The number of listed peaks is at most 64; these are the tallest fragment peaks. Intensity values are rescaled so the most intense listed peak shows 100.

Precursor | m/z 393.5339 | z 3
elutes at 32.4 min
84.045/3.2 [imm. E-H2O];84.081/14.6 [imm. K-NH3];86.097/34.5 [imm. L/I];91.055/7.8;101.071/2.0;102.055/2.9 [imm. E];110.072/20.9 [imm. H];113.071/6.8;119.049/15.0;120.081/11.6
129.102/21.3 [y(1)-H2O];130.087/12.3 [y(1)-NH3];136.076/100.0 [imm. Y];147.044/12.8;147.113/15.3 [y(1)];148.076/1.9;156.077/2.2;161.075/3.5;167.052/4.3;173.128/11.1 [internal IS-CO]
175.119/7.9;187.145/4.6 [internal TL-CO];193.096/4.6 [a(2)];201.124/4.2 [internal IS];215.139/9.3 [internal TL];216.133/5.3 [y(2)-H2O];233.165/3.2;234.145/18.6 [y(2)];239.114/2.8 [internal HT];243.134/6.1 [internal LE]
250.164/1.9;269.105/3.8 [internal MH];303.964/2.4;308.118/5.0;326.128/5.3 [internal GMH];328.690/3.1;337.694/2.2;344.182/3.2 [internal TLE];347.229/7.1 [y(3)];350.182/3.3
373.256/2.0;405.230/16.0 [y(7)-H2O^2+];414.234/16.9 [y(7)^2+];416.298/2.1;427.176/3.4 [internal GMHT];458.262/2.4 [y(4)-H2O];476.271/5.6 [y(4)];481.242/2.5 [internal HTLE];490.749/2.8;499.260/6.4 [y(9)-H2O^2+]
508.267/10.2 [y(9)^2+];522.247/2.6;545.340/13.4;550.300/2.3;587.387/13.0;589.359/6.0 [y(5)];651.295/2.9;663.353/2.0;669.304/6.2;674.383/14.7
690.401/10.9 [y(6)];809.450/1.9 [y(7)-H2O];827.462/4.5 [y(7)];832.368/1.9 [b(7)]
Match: YGMHTLEISK
Assignment confidence: 0.99
Close rivals: none found
Modifications: none | Calculated monoisotopic mass: 1177.5801 Da | Precursor mass error: -0.2 ppm | Share of listed intensity explained: 71% | Cleavages seen: 8 of 9 | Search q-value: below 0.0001 | Protein's organism: Mus musculus

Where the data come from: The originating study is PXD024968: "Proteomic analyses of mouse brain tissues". Origin (species): Mus musculus. Tissue proteins run briefly into an SDS-PAGE gel, single band excised, trypsin digested; label-free shotgun LC-MS/MS on a Q Exactive HF; Mascot search against mouse SwissProt. Proteins were proteolysed with trypsin. The measurements used Q Exactive HF as the mass spectrometer and HCD for fragmentation.